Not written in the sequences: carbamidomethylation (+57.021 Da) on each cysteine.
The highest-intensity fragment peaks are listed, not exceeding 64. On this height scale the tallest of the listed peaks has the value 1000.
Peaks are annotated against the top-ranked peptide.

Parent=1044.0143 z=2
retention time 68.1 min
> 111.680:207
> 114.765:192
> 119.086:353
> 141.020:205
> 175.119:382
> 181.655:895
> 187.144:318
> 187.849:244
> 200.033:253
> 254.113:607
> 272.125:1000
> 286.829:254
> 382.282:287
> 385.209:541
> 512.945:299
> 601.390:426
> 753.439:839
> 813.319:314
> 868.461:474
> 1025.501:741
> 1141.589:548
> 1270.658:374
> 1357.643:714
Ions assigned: {"175.12": "y1 +R", "753.44": "y7", "868.46": "y8 +D", "1141.59": "y10 +CI", "1357.64": "y12 +SE", "272.13": "b3-18", "385.21": "b4-18"}
Candidate: STTIQAQSECIDTGIAHVR, very likely
Error: +1.3 ppm
Matched intensity: 43%
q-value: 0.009
Protein's organism: Mycobacterium tuberculosis

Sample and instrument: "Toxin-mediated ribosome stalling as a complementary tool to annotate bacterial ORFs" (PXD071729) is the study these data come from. Sampled organism(s): Mycobacterium tuberculosis H37Rv. Protein digestion was performed with trypsin. Measured on Orbitrap Eclipse.